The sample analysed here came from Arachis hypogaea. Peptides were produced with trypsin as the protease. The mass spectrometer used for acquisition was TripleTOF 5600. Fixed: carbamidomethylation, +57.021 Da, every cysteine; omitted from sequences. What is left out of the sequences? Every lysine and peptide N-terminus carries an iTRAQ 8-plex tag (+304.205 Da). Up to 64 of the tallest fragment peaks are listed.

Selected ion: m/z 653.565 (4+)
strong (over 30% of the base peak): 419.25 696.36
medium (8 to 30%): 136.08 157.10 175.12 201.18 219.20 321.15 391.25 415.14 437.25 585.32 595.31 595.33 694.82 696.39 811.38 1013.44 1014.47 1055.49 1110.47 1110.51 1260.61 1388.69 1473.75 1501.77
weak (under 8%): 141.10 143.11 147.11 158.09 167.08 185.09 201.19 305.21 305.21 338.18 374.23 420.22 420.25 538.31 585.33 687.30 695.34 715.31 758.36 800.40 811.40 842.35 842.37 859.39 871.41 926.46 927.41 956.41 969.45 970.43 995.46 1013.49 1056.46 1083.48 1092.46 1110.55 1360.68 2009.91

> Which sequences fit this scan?
NPSAAEDRDQLPSDDTGTVYR
Assignment confidence: 99%

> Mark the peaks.
136.08  imm(Y)
158.09  y1-NH3
175.12  y1
305.21  tag ion
321.15  y2-NH3
338.18  y2
415.14  internal PSDD
419.25  b1
420.22  y3-NH3
437.25  y3
585.33  b3-H2O
595.31  y5
696.36  y6
811.40  y7
969.45  y17^2
995.46  y9-H2O
1013.44  y9
1110.51  y10
1260.61  b9
1388.69  b10
1473.75  a11
1501.77  b11

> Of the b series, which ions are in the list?
b1, b9, b10 and b11.